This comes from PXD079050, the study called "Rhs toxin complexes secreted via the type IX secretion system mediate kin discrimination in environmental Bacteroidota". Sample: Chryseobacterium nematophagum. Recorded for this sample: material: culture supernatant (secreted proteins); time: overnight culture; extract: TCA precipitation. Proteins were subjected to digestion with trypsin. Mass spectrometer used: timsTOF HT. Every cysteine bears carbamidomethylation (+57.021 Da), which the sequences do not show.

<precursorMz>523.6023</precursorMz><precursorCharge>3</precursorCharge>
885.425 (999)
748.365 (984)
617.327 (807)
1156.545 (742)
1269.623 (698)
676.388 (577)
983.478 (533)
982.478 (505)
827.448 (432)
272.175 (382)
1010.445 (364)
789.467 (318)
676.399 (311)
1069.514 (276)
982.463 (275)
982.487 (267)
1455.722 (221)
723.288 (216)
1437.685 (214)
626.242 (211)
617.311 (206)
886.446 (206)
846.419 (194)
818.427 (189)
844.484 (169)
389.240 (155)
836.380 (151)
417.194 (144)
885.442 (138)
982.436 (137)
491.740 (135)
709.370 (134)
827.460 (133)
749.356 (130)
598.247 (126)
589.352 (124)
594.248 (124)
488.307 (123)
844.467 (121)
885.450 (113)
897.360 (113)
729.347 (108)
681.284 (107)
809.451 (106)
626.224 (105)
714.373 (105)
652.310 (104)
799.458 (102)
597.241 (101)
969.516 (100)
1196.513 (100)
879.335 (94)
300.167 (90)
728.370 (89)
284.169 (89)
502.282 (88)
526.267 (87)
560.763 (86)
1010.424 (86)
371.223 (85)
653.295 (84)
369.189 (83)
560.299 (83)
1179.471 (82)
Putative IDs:
1. IWLSSPHMGGNELK (very strong)
Mods: none
Elemental formula: C70H109N19O20S
Error: +2.1 ppm
Matched intensity: 48%
Bond coverage: 10 of 13
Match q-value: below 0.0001
Precursor neutral mass: 1567.785 Da
Order not shown by the fragments: G10-N11, E12-K14
Peak annotations:
mz,ion
272.175,a2
300.167,b2
371.223,y3-H2O
389.240,y3
491.740,y9++
560.299,y5
594.248,internal PHMGGN
617.327,y6
748.365,y7
885.425,y8
982.478,y9
983.478,y9 isotope
1069.514,y10
1156.545,y11
1269.623,y12
1437.685,y13-H2O
1455.722,y13